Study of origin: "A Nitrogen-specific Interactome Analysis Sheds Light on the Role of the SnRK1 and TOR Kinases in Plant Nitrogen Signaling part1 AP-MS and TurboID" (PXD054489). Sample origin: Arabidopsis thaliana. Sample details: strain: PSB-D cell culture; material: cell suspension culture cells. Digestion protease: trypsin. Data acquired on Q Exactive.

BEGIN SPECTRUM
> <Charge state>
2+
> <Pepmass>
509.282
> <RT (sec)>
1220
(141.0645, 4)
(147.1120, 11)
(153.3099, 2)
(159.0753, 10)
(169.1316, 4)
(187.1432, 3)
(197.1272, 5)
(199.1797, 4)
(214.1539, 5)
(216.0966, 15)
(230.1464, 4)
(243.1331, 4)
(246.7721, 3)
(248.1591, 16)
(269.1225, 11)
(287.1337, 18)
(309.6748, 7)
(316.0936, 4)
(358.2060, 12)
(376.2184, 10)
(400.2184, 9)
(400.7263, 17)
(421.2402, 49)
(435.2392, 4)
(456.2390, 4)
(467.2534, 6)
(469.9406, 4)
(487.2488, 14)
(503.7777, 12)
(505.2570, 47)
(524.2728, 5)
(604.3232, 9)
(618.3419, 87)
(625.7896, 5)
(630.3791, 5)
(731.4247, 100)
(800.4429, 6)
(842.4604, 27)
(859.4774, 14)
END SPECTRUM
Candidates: {"ASQLLEQTK": "confident"}
Bonds covered: 7 of 8; Precursor neutral mass: 1016.549 Da; Residues the ladder does not order: A1-S2
Ion assignments: 141.0645 [b2-H2O]; 147.1120 [y1]; 159.0753 [b2]; 216.0966 [int SQ]; 230.1464 [y2-H2O]; 243.1331 [int LE]; 248.1591 [y2]; 269.1225 [b3-H2O]; 287.1337 [b3]; 309.6748 [y5++]; 358.2060 [y3-H2O]; 376.2184 [y3]; 400.2184 [b4]; 421.2402 [y7-H2O++]; 487.2488 [y4-H2O]; 505.2570 [y4]; 618.3419 [y5]; 731.4247 [y6]; 842.4604 [y7-NH3]; 859.4774 [y7]